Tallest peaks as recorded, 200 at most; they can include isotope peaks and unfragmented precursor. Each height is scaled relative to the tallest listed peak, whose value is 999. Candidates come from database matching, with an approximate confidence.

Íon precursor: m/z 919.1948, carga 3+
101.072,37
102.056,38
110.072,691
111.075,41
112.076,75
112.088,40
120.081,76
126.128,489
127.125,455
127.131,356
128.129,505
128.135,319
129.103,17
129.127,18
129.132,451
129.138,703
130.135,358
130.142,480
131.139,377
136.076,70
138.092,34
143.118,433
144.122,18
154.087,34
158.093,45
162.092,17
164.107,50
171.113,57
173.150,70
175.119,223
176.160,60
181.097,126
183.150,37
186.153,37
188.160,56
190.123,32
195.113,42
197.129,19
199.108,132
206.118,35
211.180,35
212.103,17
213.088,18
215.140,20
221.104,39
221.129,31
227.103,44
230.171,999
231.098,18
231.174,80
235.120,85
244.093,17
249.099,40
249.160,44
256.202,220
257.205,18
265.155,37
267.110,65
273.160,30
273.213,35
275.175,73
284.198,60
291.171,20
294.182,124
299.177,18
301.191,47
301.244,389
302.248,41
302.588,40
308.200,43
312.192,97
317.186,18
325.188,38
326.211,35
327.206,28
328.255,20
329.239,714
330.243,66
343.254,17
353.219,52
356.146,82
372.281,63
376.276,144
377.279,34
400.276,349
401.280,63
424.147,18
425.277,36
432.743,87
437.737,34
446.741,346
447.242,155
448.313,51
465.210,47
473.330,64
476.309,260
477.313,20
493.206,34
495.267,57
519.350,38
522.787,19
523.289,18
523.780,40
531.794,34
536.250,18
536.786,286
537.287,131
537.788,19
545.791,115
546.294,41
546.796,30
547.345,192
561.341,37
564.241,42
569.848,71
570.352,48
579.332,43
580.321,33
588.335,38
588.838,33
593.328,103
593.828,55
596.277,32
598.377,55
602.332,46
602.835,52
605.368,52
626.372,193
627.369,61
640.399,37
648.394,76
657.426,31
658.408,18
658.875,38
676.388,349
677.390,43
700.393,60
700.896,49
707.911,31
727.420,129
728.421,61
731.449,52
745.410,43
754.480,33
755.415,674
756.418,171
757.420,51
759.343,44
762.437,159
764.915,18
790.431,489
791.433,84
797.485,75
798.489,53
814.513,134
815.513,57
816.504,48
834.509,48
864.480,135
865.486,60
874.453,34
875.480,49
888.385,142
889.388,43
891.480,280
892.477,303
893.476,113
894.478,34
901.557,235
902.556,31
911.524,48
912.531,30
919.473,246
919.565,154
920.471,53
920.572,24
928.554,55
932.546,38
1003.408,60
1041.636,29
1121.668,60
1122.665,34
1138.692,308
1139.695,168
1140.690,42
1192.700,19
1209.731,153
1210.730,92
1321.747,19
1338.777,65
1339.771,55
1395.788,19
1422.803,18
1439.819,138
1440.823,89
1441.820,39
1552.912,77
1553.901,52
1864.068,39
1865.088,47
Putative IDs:
#1 [TMT6plex]-VAPEEHPTLLTEAPLNPK[TMT6plex]ANR [0.99]
Mods: a TMT 6/10/11-plex tag on the N-terminus and a TMT 6/10/11-plex tag on K18 | Monoisotopic mass: 2754.5434 Da | Intensity explained: 70% | Backbone bonds with an ion: 16 of 20
Peak annotations:
tag ion: 230.17
b1: 329.24
tag reporter: 129.14
imm(H): 110.07
b5: 755.42
tag reporter: 128.13
tag reporter: 126.13
tag reporter: 130.14
tag reporter: 127.13
tag reporter: 129.13
a1: 301.24
tag reporter: 131.14
tag reporter: 130.14
tag reporter: 127.13
b2: 400.28
b6²⁺: 446.74
tag reporter: 128.14
y8: 1138.69
b6: 892.48
b8-H2O²⁺: 536.79
y1: 175.12
b4: 626.37
b5 13C: 756.42
y8 13C: 1139.70
b6²⁺ 13C: 447.24
y9: 1209.73
y11: 1439.82
a6: 864.48
y5: 814.51
internal PT: 199.11
b8-H2O²⁺ 13C: 537.29
a5: 727.42
internal PT-H2O: 181.10
internal PTL-H2O: 294.18
b8²⁺: 545.79
b6 13C: 893.48
b9-H2O²⁺: 593.33
internal PTL: 312.19
y9 13C: 1210.73
y11 13C: 1440.82
internal HP: 235.12
internal PEE: 356.15
tag ion 13C: 231.17
y12: 1552.91
y5-NH3: 797.49
y8²⁺: 569.85
b1 13C: 330.24
y10: 1338.78
internal EH: 267.11
a2: 372.28
b2 13C: 401.28
b4 13C: 627.37
a5 13C: 728.42
a6 13C: 865.49
b11-H2O²⁺: 700.39
y8-NH3: 1121.67
internal PT-CO: 171.11
y5 13C: 815.51
b7²⁺: 495.27
b9-H2O²⁺ 13C: 593.83
y6: 928.55
y10 13C: 1339.77
a4: 598.38
y5-NH3 13C: 798.49
b9²⁺ 13C: 602.84
y9²⁺: 605.37
b5 13C2: 757.42
b11-H2O²⁺ 13C: 700.90
y6-NH3: 911.52
y8²⁺ 13C: 570.35
internal EHPT: 465.21
b9²⁺: 602.33
y1-NH3: 158.09
internal PE: 227.10
y8 13C2: 1140.69
b8²⁺ 13C: 546.29
a1 13C: 302.25
imm(H) 13C: 111.08
imm(R-NH3): 112.09
internal EH-H2O: 249.10
y11 13C2: 1441.82
imm(E): 102.06
y15²⁺: 932.55
internal PLN: 325.19
b10²⁺: 658.88
internal NPK[TMT6plex]A: 640.40
y8-NH3²⁺: 561.34
internal PTLL: 425.28
internal PEEH: 493.21
b6-H2O²⁺: 437.74
y8-NH3 13C: 1122.67
b6 13C2: 894.48
b8²⁺ 13C2: 546.80
y6-NH3 13C: 912.53
y7: 1041.64
internal TL: 215.14
y9-NH3: 1192.70
y10-NH3: 1321.75
b8-H2O²⁺ 13C2: 537.79
internal TL-H2O: 197.13
b12-H2O²⁺: 764.92
internal TE-H2O: 213.09
y11-NH3: 1422.80
internal TE: 231.10
tag reporter: 129.13
internal NP: 212.10

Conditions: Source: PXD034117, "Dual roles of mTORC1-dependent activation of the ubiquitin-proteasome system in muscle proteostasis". Taxonomy: Mus musculus. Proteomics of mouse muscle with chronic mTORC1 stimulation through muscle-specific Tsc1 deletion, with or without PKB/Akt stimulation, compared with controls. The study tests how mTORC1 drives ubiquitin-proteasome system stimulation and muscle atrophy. Sample conditions: material: skeletal muscle. Proteins were subjected to digestion with trypsin. MS/MS acquired on Q Exactive HF.